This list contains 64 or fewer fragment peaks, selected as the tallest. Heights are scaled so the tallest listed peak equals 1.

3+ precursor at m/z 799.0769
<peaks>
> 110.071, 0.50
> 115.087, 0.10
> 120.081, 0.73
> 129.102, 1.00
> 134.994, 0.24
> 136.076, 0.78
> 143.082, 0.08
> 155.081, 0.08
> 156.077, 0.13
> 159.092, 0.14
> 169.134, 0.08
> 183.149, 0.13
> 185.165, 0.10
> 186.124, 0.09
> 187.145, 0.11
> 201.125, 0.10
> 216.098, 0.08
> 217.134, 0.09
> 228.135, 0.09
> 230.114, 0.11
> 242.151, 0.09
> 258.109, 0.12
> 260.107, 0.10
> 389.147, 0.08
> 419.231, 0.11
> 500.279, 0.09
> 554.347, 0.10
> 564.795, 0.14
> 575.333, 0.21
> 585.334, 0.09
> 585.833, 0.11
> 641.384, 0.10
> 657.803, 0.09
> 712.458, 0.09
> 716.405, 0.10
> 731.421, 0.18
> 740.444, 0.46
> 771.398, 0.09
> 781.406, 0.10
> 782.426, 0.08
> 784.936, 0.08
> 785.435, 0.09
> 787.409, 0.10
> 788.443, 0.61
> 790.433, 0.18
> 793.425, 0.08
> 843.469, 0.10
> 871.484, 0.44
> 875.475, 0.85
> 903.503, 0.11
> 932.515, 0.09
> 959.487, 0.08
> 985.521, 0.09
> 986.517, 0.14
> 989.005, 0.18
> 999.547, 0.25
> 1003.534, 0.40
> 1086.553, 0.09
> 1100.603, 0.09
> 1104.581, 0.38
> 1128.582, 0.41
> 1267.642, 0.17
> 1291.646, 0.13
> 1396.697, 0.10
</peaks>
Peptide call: VQRVASVMQEYTQSGGVRPFGV (0.99)
PTMs: none | Chemical formula: C104H167N31O32S | Monoisotopic mass: 2394.2114 Da | Precursor error: -1.1 ppm | Share of listed intensity explained: 60% | Bond coverage: 13 of 21 | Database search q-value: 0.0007 | Residues the ladder does not order: V1-Q2, R3-A5, S6-V7, G16-V17, P19-V22
What each peak is: 419.23 is y4, 575.33 is y5, 731.42 is y7, 788.44 is y8, 875.48 is y9, 1003.53 is y10, 1104.58 is y11, 1267.64 is y12, 1396.70 is y13, 228.14 is b2, 554.35 is b5, 740.44 is b7, 871.48 is b8, 999.55 is b9, 500.28 is b9(2+), 1128.58 is b10, 564.80 is b10(2+), 1291.65 is b11, 989.01 is b18(2+), 985.52 is y10-18, 986.52 is y10-17, 216.10 is internal-QS, 230.11 is internal-TQ, 258.11 is internal-QE, 260.11 is internal-MQ, 389.15 is internal-MQE, 120.08 is Imm-F, 136.08 is Imm-Y

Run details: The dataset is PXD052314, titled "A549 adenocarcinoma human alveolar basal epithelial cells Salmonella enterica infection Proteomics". The study covers Escherichia coli and Homo sapiens. Protease digestion: not performed. The peptide ions were fragmented by HCD; the mass spectrometer was Orbitrap Exploris 480.